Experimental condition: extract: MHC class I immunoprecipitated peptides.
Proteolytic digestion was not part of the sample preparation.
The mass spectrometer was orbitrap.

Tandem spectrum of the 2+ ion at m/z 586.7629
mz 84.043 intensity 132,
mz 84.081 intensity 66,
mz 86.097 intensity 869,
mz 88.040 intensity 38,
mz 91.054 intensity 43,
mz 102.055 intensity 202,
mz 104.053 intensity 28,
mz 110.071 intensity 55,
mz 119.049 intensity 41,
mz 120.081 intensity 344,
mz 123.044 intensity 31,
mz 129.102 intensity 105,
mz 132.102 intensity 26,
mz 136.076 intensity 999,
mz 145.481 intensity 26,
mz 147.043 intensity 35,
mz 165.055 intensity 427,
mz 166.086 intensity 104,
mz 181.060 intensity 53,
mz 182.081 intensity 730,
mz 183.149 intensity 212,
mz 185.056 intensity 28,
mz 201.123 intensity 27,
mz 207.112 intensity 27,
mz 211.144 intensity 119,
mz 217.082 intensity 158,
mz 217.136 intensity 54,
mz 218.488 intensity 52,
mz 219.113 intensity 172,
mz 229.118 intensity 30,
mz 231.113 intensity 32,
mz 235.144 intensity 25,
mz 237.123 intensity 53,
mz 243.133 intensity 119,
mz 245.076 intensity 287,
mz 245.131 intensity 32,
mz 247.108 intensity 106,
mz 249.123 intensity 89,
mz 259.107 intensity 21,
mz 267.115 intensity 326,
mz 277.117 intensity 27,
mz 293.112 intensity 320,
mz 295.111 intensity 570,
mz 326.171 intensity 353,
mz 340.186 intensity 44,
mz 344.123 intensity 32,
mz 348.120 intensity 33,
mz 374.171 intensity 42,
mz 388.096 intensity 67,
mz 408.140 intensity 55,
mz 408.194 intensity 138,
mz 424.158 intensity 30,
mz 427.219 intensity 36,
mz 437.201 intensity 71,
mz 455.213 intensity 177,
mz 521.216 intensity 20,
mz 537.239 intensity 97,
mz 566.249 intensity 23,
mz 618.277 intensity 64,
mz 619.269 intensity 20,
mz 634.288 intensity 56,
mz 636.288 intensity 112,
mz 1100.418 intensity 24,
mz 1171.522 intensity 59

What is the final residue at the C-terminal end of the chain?
Y (tyrosine).

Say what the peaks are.
| m/z | ion |
|---|---|
| 84.043 | immonium E-H2O |
| 86.097 | immonium L/I |
| 88.040 | immonium D |
| 102.055 | immonium E |
| 104.053 | immonium M |
| 136.076 | immonium Y |
| 182.081 | y(1) |
| 183.149 | PI-CO internal |
| 201.123 | ID-CO internal |
| 211.144 | PI internal |
| 217.082 | DE-CO internal |
| 217.136 | MI-CO internal |
| 229.118 | ID internal |
| 243.133 | IE internal |
| 245.076 | DE internal |
| 245.131 | MI internal |
| 267.115 | a(2) |
| 293.112 | y(2)-H2O |
| 295.111 | b(2) |
| 326.171 | PID internal |
| 340.186 | IEP internal |
| 374.171 | MIE internal |
| 408.140 | y(3)-H2O |
| 408.194 | b(3) |
| 455.213 | EPID internal |
| 537.239 | b(4) |
| 618.277 | y(5)-H2O |
| 634.288 | b(5) |
| 636.288 | y(5) |

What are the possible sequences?
YMIEPIDEY
Posterior probability: 98%

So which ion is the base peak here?
m/z: 136.076 | Ion: immonium Y | Description: the immonium ion of tyrosine

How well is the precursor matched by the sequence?
Expected m/z 586.7626; deviation +0.4 ppm.

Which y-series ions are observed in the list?
y1 and y5.